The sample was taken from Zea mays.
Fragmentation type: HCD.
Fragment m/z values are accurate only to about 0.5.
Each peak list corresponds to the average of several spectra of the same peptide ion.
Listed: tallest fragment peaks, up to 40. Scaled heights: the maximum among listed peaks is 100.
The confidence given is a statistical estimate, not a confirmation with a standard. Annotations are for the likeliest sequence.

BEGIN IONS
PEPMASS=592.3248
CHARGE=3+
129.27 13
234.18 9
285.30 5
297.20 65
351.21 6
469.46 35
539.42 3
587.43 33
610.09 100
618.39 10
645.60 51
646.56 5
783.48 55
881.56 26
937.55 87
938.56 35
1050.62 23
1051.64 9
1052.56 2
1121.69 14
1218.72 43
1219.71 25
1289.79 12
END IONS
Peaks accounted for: {"285.30": "y5-H2O(2+)", "351.21": "y10(3+)", "469.46": "y9(2+)", "539.42": "b5-H2O", "587.43": "y5", "610.09": "y12(2+)", "645.60": "y13(2+)", "783.48": "y7", "937.55": "y9", "938.56": "y9+i", "1050.62": "y10", "1051.64": "y10+i", "1121.69": "y11", "1218.72": "y12", "1219.71": "y12+i", "1289.79": "y13"}
Call: FIPQAPALGPPVHTSSR
ID confidence: 0.90
Calculated monoisotopic mass: 1773.9526 Da
Intensity explained: 80%
Backbone bonds with an ion: 7 of 16